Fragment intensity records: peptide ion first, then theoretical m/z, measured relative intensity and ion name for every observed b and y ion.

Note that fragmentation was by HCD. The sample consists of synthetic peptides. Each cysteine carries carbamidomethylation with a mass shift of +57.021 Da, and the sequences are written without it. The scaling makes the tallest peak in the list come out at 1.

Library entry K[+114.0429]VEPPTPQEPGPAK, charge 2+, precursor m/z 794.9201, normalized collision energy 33
-----
147.113=0.020 y1
315.203=0.040 y3
342.214=0.130 b2
372.224=0.030 y4
412.219=0.030 y8++
469.277=0.350 y5
471.256=0.380 b3
511.269=0.030 y10++
559.796=0.220 y11++
598.320=0.040 y6
766.409=0.050 b6
823.431=0.300 y8
924.479=0.040 y9
1021.531=0.160 y10
1118.584=1.000 y11
1120.563=0.030 b9
1247.627=0.170 y12
1346.695=0.020 y13
-----

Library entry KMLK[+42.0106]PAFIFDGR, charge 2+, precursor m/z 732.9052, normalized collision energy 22
-----
175.119=0.020 y1
232.140=0.350 y2
260.143=0.030 b2
373.227=0.040 b3
543.332=0.510 b4
546.795=0.040 y9++
603.338=0.050 y10++
668.858=0.360 y11++
922.478=1.000 y8
1092.584=0.180 y9
1205.668=0.210 y10
1233.670=0.390 b10
1336.708=0.180 y11
-----

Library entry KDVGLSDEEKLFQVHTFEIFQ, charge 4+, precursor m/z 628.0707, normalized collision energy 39
-----
147.076=1.000 y1
244.129=0.130 b2
294.145=0.200 y2
343.198=0.100 b3
400.219=0.030 b4
487.227=0.010 b9++
513.303=0.100 b5
575.965=0.060 b15+++
600.335=0.060 b6
607.817=0.050 b11++
609.648=0.070 b16+++
658.670=0.020 b17+++
681.351=0.020 b12++
701.685=0.040 b18+++
715.362=0.080 b7
745.380=0.020 b13++
794.914=0.050 b14++
844.405=0.050 b8
863.444=0.040 b15++
913.968=0.030 b16++
973.447=0.070 b9
987.502=0.010 b17++
1052.023=0.040 b18++
1101.542=0.020 b10
1214.626=0.010 b11
-----

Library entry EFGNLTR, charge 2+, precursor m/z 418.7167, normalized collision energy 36
-----
175.119=0.580 y1
276.167=0.490 y2
389.251=0.410 y3
503.294=0.180 y4
560.315=1.000 y5
707.383=0.080 y6
-----

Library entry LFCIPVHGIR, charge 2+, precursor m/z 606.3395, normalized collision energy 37
-----
175.119=0.100 y1
261.160=0.170 b2
339.706=0.060 y6++
345.224=0.070 y3
421.190=0.200 b3
482.283=0.100 y4
581.352=0.030 y5
678.405=1.000 y6
791.489=0.170 y7
951.519=0.340 y8
1098.588=0.040 y9
-----

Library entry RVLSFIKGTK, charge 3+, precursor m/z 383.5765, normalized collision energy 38
-----
147.113=0.394 y1
248.160=0.227 y2
256.177=0.500 b2
305.182=0.803 y3
369.261=0.485 b3
433.277=0.485 y4
451.285=0.030 b8++
456.293=1.000 b4
546.361=0.167 y5
603.361=0.606 b5
693.429=0.030 y6
716.445=0.091 b6
780.461=0.015 y7
-----

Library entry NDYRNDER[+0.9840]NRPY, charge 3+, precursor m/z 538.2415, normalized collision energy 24
-----
230.077=0.390 b2
275.143=0.020 y4++
279.134=0.320 y2
353.685=0.080 y5++
389.659=0.060 b6++
393.140=0.050 b3
418.206=0.310 y6++
435.235=0.130 y3
454.181=0.150 b7++
475.720=0.020 y7++
532.723=0.080 b8++
549.278=0.840 y4
610.792=0.180 y9++
667.795=0.240 b10++
692.324=1.000 y10++
706.363=0.240 y5
749.837=0.480 y11++
778.311=0.120 b6
907.354=0.100 b7
-----

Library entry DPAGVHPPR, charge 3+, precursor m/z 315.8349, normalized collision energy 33
-----
175.119=0.520 y1
185.116=0.140 y3++
213.087=0.030 b2
253.645=0.220 y4++
272.172=0.290 y2
331.690=0.040 y6++
341.146=0.020 b4
367.209=0.070 y7++
369.224=1.000 y3
506.283=0.150 y4
605.352=0.020 y5
662.373=0.030 y6
733.410=0.040 y7
-----

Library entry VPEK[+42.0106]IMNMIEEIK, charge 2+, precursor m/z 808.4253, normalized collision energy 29
-----
147.113=0.080 y1
197.128=0.060 b2
260.197=0.100 y2
326.171=0.040 b3
389.239=0.040 y3
493.246=0.020 b8++
496.277=0.130 b4
518.282=0.070 y4
549.788=0.030 b9++
609.361=0.070 b5
614.309=0.020 b10++
631.366=0.040 y5
645.843=0.030 y10++
710.365=0.020 y11++
740.401=0.030 b6
758.891=1.000 y12++
762.407=0.040 y6
854.444=0.040 b7
876.450=0.100 y7
985.485=0.050 b8
1007.490=0.260 y8
1098.569=0.040 b9
1120.574=0.200 y9
1227.611=0.030 b10
1290.680=0.100 y10
1356.654=0.050 b11
1419.722=0.100 y11
1469.738=0.010 b12
1516.775=0.020 y12
-----

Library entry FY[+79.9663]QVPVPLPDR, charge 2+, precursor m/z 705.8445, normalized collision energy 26
-----
175.119=0.020 y1
387.199=0.090 y3
391.105=0.110 b2
519.164=0.530 b3
597.336=0.230 y5
618.232=0.320 b4
696.404=0.020 y6
715.285=0.020 b5
793.457=1.000 y7
814.354=0.040 b6
892.525=0.080 y8
1020.584=0.050 y9
1024.490=0.020 b8
-----